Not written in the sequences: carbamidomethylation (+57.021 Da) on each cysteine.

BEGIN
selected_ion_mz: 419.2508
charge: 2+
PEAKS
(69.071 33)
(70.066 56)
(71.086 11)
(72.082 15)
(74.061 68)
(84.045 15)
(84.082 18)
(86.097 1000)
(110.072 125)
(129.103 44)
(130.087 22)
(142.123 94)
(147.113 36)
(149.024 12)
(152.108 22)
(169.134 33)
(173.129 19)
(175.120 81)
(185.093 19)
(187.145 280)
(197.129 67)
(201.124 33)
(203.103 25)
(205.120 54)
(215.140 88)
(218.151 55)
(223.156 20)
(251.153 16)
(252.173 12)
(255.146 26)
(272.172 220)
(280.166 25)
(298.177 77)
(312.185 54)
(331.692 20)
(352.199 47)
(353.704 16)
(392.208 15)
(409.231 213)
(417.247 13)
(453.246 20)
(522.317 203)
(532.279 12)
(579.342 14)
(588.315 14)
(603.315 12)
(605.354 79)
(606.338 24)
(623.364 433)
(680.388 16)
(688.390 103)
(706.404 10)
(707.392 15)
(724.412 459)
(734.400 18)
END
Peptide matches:
  ITTLHPR (99%)
Mods: none
Molecular formula: C37H64N12O10
Calculated monoisotopic mass: 836.4868 Da
Error: +0.3 ppm
Explained intensity: 83%
Backbone bonds with an ion: 6 of 6
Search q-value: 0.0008
Protein match: Cell division protein SepF (sepF2, A0ABY3Z9D7)
Residues: 118-124
Organism: Streptomyces rimosus
Precursor neutral mass: 836.487 Da
Assignments: 175.120 -> y1, 272.172 -> y2, 409.231 -> y3, 522.317 -> y4, 623.364 -> y5, 312.185 -> y5²⁺, 724.412 -> y6, 215.140 -> b2, 255.146 -> y2-NH3, 392.208 -> y3-NH3, 605.354 -> y5-H2O, 606.338 -> y5-NH3, 706.404 -> y6-H2O, 707.392 -> y6-NH3, 353.704 -> y6-H2O²⁺, 197.129 -> b2-H2O, 298.177 -> b3-H2O, 187.145 -> a2, 185.093 -> internal TT-H2O, 203.103 -> internal TT, 223.156 -> internal LH-CO, 251.153 -> internal LH, 352.199 -> internal TLH, 453.246 -> internal TTLH, 70.066 -> imm P, 74.061 -> imm T, 86.097 -> imm L/I, 110.072 -> imm H

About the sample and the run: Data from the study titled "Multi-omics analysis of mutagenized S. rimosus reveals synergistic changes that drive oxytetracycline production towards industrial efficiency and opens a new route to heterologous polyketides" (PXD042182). Sample species: Streptomyces rimosus subsp. rimosus. Recorded for this sample: material: cells. The protease used was trypsin. Analysis was carried out on Q Exactive HF. Fragments with a clear isotope pattern were recalculated as singly charged ions.